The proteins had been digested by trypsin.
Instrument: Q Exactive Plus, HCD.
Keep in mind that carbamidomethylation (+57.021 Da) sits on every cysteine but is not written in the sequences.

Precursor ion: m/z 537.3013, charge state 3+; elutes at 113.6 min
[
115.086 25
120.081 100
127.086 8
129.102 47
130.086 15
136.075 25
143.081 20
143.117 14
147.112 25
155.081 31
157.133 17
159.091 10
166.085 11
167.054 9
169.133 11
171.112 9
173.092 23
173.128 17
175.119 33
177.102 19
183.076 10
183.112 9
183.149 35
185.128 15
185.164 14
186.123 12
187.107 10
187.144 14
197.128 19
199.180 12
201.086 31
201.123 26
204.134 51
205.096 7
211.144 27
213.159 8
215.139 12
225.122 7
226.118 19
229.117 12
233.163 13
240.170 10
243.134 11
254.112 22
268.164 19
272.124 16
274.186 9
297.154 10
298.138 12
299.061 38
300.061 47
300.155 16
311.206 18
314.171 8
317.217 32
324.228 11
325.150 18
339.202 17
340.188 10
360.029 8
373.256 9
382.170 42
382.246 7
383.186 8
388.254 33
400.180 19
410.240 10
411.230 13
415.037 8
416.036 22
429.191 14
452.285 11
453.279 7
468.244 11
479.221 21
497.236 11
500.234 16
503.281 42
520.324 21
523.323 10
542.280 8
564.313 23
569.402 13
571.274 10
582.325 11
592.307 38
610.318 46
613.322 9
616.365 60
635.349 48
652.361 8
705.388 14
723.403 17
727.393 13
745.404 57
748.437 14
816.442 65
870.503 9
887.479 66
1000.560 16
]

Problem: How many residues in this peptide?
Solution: 17 residues long.

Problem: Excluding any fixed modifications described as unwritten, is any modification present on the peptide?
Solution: None to report.

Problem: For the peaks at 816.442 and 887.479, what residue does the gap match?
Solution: Here the gap is 71.037, a match for alanine (A) with its residue mass of 71.037.

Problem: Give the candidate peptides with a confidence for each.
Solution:
#1 EAAAGPLLAAELDALGK (0.90)

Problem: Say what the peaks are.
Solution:
y1-H2O: 129.10
y1-NH3: 130.09
y1: 147.11
a2: 173.09
b2-H2O: 183.08
y2-H2O: 186.12
y2-NH3: 187.11
b2: 201.09
y2: 204.13
internal AGP: 226.12
b3-H2O: 254.11
internal GPL: 268.16
b3: 272.12
internal AAGP: 297.15
internal LDA: 300.16
internal AEL: 314.17
y3: 317.22
internal PLL: 324.23
b4-H2O: 325.15
internal AGPL: 339.20
b5-H2O: 382.17
y4: 388.25
b5: 400.18
b6-H2O: 479.22
b6: 497.24
y5: 503.28
a7: 582.33
b7-H2O: 592.31
b7: 610.32
y6: 616.37
b8-H2O: 705.39
b8: 723.40
y7-H2O: 727.39
y7: 745.40
y8: 816.44
y9: 887.48
y10: 1000.56

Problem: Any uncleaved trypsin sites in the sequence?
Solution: No missed cleavages.

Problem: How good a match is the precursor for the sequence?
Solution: The calculated m/z equals 537.2980; accordingly, the error equals +6.1 ppm.